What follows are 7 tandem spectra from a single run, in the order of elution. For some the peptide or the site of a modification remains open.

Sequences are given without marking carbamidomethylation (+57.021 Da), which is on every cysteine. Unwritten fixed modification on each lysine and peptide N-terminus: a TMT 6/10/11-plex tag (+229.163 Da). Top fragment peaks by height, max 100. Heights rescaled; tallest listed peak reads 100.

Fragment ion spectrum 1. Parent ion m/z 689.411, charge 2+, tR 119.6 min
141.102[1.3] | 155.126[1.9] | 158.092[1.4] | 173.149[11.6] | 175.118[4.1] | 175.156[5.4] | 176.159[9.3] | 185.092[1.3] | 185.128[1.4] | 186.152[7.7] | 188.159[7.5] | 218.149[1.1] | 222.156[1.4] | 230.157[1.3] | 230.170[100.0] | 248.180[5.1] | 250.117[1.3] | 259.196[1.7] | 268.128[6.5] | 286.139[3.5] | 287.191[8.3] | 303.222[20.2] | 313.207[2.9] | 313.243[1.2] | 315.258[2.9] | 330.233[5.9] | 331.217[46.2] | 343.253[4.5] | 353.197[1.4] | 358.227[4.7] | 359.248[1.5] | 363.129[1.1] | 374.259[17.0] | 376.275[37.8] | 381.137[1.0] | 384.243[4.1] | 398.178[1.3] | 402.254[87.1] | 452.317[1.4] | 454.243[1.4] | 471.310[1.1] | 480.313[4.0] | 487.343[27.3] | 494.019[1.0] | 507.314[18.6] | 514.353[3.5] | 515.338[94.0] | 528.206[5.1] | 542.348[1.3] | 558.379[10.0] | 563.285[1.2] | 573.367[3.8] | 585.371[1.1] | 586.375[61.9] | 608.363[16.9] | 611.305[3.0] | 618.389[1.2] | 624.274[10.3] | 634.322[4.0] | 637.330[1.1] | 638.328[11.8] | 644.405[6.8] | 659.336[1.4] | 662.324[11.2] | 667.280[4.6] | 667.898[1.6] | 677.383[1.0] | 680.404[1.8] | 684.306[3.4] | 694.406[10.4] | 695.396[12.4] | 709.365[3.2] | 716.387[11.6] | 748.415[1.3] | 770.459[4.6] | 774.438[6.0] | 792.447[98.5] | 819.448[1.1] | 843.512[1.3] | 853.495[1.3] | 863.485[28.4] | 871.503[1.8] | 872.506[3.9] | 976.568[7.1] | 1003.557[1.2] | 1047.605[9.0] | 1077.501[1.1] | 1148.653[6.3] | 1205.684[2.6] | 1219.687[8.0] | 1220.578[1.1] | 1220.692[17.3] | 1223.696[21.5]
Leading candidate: TALAPSTMK, very strong, 99%
Monoisotopic mass: 1376.8103 Da
Bonds covered: 8 of 8
Measured neutral mass: 1376.807 Da
Peptide ends: one end was not made by the enzyme
Peak labels: whole tag at 230.170; y5+ at 792.447; b3+ at 515.338; b2+ at 402.254; b4+ at 586.375; b1+ at 331.217; y1+ at 376.275; y6+ at 863.485; a3+ at 487.343; a1+ at 303.222; y2+ at 507.314; a2+ at 374.259; y3+ at 608.363; y4+ at 695.396; a4+ at 558.379; y8+ at 1047.605; y7+ at 976.568; internal PST-H2O at 268.128; y5-H2O+ at 774.438; b6+ at 770.459; b2-H2O+ at 384.243; internal PST at 286.139; b7+ at 871.503; p-H2O++ at 680.404; y1-NH3+ at 359.248; internal AL at 185.128; internal PS at 185.092; b7-H2O+ at 853.495; a7+ at 843.512; y4-H2O+ at 677.383

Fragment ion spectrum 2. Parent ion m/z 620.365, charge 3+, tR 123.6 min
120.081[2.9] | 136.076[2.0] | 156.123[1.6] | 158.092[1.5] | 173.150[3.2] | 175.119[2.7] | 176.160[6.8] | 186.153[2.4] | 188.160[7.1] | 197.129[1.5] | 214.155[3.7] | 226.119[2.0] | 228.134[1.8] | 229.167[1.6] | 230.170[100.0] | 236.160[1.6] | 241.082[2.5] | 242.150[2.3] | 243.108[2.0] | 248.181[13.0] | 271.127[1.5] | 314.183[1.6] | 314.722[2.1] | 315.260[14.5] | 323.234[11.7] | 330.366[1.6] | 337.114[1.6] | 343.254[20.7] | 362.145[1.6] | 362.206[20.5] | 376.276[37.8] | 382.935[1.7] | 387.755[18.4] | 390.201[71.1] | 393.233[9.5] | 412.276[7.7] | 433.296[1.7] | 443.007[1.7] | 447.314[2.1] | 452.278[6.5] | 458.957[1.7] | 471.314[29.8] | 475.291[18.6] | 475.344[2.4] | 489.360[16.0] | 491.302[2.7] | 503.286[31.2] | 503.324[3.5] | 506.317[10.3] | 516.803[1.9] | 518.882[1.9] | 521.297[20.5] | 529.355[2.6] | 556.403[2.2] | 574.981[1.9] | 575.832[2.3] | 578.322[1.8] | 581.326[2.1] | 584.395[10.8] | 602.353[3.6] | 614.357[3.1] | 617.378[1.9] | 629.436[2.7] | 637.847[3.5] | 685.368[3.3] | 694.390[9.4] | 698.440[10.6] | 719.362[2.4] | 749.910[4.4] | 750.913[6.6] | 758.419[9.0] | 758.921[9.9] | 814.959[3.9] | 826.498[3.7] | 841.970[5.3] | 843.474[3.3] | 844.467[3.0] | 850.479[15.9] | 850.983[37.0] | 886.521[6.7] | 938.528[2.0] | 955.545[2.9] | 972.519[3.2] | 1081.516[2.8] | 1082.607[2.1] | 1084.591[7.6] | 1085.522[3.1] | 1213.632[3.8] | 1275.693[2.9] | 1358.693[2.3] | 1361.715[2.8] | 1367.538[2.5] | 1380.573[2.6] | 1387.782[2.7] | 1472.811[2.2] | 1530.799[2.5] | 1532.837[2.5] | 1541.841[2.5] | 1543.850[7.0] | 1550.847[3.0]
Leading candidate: IQINQEEERLK via the M+1 peak, very strong, 99%
Monoisotopic mass: 1857.0726 Da
Bonds covered: 10 of 10
Organism: Homo sapiens
Measured neutral mass: 1858.073 Da (M+1 peak)
Peak labels: whole tag at 230.170; y1+ at 376.276; b2+ at 471.314; b1+ at 343.254; y4++ at 387.755; y2+ at 489.360; a1+ at 315.260; y3++ at 323.234; b3+ at 584.395; b4+ at 698.440; y10++ isotope at 758.921; y9++ at 694.390; y10++ at 758.419; b7+ at 1084.591; y5-NH3+ at 886.521; y5++ at 452.278; y10-NH3++ at 749.910; b8+ at 1213.632; b5+ at 826.498; y8++ at 637.847; b9++ at 685.368; p-NH3+++ at 614.357; b6+ at 955.545; y9+ at 1387.782; a3+ at 556.403; y3-NH3++ at 314.722; y6++ at 516.803

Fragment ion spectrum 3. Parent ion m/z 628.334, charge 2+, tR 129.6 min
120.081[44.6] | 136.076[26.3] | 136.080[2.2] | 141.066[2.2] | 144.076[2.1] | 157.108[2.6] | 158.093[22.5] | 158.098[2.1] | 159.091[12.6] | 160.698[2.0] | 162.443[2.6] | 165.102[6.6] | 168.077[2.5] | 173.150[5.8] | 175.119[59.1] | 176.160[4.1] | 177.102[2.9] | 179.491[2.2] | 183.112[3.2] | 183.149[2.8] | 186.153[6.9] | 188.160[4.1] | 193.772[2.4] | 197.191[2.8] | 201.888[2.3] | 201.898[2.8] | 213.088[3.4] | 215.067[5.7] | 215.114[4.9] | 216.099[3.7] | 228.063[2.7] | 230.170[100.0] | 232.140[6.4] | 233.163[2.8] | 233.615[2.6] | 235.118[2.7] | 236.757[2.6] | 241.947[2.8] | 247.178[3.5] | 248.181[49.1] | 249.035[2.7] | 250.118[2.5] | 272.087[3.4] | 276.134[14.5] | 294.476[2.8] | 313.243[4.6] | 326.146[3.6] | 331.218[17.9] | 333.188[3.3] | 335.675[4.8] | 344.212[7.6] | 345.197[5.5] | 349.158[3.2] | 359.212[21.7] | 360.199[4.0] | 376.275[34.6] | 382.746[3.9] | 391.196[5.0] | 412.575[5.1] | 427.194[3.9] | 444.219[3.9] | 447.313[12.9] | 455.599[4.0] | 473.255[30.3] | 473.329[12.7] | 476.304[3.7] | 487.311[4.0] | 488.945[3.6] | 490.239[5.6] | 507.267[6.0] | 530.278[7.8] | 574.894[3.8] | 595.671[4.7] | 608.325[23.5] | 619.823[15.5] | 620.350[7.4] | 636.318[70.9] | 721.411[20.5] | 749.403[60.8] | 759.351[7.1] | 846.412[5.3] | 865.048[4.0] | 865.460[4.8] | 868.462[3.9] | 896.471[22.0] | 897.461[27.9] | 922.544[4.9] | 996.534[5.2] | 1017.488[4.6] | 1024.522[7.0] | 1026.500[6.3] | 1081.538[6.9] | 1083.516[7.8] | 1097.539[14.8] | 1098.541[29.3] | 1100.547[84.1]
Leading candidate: ENYLFQGR, very strong, 99%
Monoisotopic mass: 1254.6560 Da
Bonds covered: 7 of 7
Organism: Homo sapiens
Measured neutral mass: 1254.653 Da
Peptide ends: one end was not made by the enzyme
Peak labels: whole tag at 230.170; b3+ at 636.318; b4+ at 749.403; y1+ at 175.119; F immonium at 120.081; b2+ at 473.255; y7+ at 897.461; Y immonium at 136.076; a3+ at 608.325; y1-NH3+ at 158.093; b5+ at 896.471; b1+ at 359.212; a4+ at 721.411; a1+ at 331.218; p-NH3++ at 619.823; internal FQ at 276.134; y5+ at 620.350; b6+ at 1024.522; y2+ at 232.140; y4+ at 507.267; y4-NH3+ at 490.239; a6+ at 996.534; internal NYL at 391.196; y2-NH3+ at 215.114; y3+ at 360.199; y1-H2O+ at 157.108

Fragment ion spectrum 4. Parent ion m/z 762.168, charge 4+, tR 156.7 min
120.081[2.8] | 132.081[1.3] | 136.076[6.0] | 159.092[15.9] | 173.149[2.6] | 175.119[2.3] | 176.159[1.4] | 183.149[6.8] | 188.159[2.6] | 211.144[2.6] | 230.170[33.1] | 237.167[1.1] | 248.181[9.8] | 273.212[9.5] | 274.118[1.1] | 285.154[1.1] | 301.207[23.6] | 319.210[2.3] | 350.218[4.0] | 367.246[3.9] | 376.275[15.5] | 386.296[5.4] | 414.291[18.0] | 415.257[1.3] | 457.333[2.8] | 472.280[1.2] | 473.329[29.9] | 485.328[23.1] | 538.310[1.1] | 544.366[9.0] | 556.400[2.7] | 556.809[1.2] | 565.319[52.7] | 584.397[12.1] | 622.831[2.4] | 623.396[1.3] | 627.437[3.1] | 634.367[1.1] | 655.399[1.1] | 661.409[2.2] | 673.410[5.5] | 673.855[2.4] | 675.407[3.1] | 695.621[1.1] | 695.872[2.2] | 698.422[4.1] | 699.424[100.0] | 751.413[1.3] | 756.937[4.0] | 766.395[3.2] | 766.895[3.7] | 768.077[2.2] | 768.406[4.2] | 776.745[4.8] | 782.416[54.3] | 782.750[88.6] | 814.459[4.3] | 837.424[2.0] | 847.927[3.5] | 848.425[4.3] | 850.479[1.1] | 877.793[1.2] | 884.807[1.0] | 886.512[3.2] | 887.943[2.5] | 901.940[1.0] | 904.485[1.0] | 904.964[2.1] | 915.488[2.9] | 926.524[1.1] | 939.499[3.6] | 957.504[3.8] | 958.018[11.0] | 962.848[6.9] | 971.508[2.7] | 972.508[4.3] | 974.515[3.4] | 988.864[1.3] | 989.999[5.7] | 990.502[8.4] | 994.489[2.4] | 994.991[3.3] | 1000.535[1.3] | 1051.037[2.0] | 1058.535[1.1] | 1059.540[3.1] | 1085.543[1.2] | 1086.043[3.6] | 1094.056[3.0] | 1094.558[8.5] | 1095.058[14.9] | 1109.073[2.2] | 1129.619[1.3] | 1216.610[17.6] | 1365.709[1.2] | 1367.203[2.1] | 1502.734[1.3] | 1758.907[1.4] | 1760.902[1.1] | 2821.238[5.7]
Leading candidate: AIAVDPIRGNLYWTDWNREAPK via the M+2 peak, very strong, 99%
Monoisotopic mass: 3042.6445 Da
Bonds covered: 16 of 21
Organism: Homo sapiens
Measured neutral mass: 3044.643 Da (M+2 peak)
Peak labels: b5+ at 699.424; y17+++ isotope at 782.750; y17+++ at 782.416; y7++ at 565.319; whole tag at 230.170; y2+ at 473.329; b1+ at 301.207; b3+ at 485.328; b2+ at 414.291; W immonium at 159.092; y1+ at 376.275; b4+ at 584.397; b15++ at 958.018; a1+ at 273.212; y3+ at 544.366; y14++ isotope at 990.502; internal PI-CO at 183.149; Y immonium at 136.076; y14++ at 989.999; y4+ at 673.410; a2+ at 386.296; y11++ isotope at 848.425; b12++ at 756.937; internal PIR at 367.246; y10++ isotope at 766.895; y11++ at 847.927; y10++ at 766.395; y15-NH3++ at 1059.540; b11++ at 675.407; a3+ at 457.333; a4+ at 556.400; internal PI at 211.144; y8++ at 622.831; y5++ at 415.257; y7-NH3++ at 556.809; y6++ at 472.280; y2++ at 237.167; y6-NH3+ at 926.524; internal GNL at 285.154; y4-H2O+ at 655.399; internal PIRGN at 538.310

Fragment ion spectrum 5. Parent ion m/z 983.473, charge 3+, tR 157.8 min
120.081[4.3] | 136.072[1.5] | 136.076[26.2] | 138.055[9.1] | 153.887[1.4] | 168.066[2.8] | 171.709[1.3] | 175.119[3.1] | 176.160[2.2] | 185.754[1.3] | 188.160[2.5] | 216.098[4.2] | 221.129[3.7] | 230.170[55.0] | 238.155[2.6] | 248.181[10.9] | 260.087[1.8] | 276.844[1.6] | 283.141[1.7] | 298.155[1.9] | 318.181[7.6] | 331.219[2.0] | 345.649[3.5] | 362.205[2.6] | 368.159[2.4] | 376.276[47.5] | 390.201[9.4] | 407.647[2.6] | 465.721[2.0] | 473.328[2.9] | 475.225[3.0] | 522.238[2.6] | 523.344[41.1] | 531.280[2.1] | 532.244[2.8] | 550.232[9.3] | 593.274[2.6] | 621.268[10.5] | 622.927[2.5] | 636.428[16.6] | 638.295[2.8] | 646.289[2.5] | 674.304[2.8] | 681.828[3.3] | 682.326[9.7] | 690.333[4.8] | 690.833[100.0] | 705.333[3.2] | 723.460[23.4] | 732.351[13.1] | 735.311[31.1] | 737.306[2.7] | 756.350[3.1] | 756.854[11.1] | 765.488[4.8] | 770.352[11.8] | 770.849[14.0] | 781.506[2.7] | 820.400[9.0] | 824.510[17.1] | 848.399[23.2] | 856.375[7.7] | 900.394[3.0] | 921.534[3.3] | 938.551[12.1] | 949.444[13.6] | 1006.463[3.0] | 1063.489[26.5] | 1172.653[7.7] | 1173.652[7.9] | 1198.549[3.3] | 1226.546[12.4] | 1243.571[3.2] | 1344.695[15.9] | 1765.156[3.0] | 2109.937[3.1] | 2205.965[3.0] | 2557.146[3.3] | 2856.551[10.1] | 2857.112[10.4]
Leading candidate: CCANLTGGYMVM(+15.99)GDSFNTSLFK via the M+1 peak, weak, 50% or CCANLTGGYM(+15.99)VMGDSFNTSLFK via the M+1 peak, weak, 40%
Same sequence; the site is what is uncertain.
Organism: Homo sapiens
Measured neutral mass: 2947.397 Da (M+1 peak)
Peak labels, assuming the first: whole tag at 230.170; y1+ at 376.276; y2+ at 523.344; b4+ at 735.311; b8+ at 1063.489; Y immonium at 136.076; y4+ at 723.460; b5+ at 848.399; y5+ at 824.510; y3+ at 636.428; y10+ at 1344.695; b6+ at 949.444; b9+ at 1226.546; y6+ at 938.551; b3+ at 621.268; b1+ at 390.201; b2+ at 550.232; a5+ at 820.400; y8+ isotope at 1173.652; y8+ at 1172.653; F immonium at 120.081; internal NT at 216.098; a9+ at 1198.549; b7+ at 1006.463; a3+ at 593.274; a2+ at 522.238; a1+ at 362.205; internal GDS at 260.087

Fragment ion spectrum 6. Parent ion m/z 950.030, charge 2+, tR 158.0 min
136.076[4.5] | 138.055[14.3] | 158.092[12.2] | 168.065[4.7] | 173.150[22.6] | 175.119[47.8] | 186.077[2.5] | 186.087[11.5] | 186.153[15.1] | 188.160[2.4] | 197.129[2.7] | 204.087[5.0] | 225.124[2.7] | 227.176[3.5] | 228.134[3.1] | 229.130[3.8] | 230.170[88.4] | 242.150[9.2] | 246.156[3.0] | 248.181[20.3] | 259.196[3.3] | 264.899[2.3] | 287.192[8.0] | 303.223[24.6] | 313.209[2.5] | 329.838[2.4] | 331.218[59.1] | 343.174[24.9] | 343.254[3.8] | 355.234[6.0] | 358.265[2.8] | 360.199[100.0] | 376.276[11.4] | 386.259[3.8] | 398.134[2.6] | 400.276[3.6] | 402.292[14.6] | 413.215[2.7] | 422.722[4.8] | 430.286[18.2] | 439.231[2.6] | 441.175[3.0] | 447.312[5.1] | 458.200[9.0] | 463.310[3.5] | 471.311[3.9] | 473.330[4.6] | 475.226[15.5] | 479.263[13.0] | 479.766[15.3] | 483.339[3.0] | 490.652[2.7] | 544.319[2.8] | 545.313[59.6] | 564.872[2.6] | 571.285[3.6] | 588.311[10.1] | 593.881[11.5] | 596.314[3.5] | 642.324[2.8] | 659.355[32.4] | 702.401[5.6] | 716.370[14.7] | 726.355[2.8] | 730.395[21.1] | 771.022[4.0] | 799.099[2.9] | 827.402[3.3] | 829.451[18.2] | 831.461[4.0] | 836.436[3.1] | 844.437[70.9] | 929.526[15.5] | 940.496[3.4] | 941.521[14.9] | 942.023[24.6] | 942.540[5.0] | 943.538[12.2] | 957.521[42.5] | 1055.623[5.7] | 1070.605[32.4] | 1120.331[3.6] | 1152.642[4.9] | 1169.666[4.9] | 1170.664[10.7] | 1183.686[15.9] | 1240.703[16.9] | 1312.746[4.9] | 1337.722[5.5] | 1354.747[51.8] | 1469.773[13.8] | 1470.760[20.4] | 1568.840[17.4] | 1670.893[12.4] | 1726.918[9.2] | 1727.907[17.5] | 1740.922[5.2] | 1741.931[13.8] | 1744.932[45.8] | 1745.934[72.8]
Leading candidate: TVDNANILLQIDNAR, very strong, 99%
Monoisotopic mass: 1898.0424 Da
Bonds covered: 14 of 14
Organism: Homo sapiens
Measured neutral mass: 1898.045 Da
Peptide ends: one end was not made by the enzyme
Peak labels: y3+ at 360.199; whole tag at 230.170; b6+ at 844.437; b3+ at 545.313; b1+ at 331.218; y12+ at 1354.747; y1+ at 175.119; b7+ at 957.521; b8+ at 1070.605; b4+ at 659.355; y3-NH3+ at 343.174; a1+ at 303.223; p-NH3++ isotope at 942.023; b5+ at 730.395; b2+ at 430.286; y7+ at 829.451; y14+ at 1568.840; y11+ at 1240.703; b9+ at 1183.686; y4+ at 475.226; a7+ at 929.526; p-NH3++ at 941.521; y6+ at 716.370; a2+ at 402.292; y13+ at 1469.773; y1-NH3+ at 158.092; internal NA at 186.087; y5+ at 588.311; internal LQ at 242.150; y4-NH3+ at 458.200; internal LLQ at 355.234; y9+ at 1055.623; a5+ at 702.401; y12-NH3+ at 1337.722; y8+ at 942.540; y10+ at 1169.666; y10-NH3+ at 1152.642; y2-NH3+ at 229.130; y5-NH3+ at 571.285; internal IL at 227.176; b7-NH3+ at 940.496; internal NI at 228.134; y2+ at 246.156; b4-NH3+ at 642.324; internal NANI at 413.215

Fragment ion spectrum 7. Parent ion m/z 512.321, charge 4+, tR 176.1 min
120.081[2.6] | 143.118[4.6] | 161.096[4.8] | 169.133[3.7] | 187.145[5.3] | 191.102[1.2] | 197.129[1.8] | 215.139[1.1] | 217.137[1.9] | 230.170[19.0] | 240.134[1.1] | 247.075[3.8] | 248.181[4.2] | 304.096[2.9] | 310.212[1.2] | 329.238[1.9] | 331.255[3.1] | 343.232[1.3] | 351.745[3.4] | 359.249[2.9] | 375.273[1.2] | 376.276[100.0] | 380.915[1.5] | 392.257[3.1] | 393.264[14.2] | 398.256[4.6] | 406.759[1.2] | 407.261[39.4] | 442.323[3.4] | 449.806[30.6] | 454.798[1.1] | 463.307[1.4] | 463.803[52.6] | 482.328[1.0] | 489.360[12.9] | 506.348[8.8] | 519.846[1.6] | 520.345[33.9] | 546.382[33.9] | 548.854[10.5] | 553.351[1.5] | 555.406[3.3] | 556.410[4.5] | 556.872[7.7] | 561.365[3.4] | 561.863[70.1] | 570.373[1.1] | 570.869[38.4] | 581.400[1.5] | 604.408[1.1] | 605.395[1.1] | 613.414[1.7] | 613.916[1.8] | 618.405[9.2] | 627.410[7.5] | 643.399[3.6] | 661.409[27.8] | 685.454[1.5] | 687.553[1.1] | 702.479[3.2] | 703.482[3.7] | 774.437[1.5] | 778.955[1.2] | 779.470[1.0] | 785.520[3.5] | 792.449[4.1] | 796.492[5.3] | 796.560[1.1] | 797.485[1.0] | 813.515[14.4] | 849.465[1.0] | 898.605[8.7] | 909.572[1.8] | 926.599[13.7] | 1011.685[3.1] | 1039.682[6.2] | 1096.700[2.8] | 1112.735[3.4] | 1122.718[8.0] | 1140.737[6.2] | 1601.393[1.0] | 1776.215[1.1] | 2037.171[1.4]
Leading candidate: RIVSQLLTLMDGLK via the M+1 peak, very strong, 99%
Monoisotopic mass: 2044.2484 Da
Bonds covered: 10 of 13
Organism: Homo sapiens
Measured neutral mass: 2045.255 Da (M+1 peak)
Peak labels: y1+ at 376.276; b8-H2O++ at 561.863; b6++ at 463.803; b5++ at 407.261; b8++ at 570.869; b7++ at 520.345; y3+ at 546.382; y4+ at 661.409; whole tag at 230.170; b5+ at 813.515; b6+ at 926.599; y2+ at 489.360; b9-H2O++ at 618.405; a6+ at 898.605; b8-H2O+ at 1122.718; b9++ at 627.410; b7+ at 1039.682; b8+ at 1140.737; internal LT-CO at 187.145; b5-NH3+ at 796.492; b5-H2O++ at 398.256; y5+ at 792.449; internal MD at 247.075; y4-H2O+ at 643.399; a5+ at 785.520; a8+ at 1112.735; a7+ at 1011.685; y1-NH3+ at 359.249; internal MDG at 304.096; b6-NH3+ at 909.572; internal LT-H2O at 197.129; b4+ at 685.454; y5-H2O+ at 774.437; b3-NH3+ at 581.400; b4++ at 343.232; b12++ at 778.955; b6-H2O++ at 454.798; internal LT at 215.139; b2-NH3+ at 482.328

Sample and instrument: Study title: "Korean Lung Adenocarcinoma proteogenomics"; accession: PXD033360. organism=Homo sapiens. Conditions of this sample: material: lung tissue; clinical group: never-smoker lung adenocarcinoma without EGFR or ALK alteration; extract: tryptic peptides, high-pH reversed-phase fraction, global proteome; fraction: 16. The peptides come from proteins digested with trypsin. The instrument was Q Exactive, and the fragmentation method was HCD.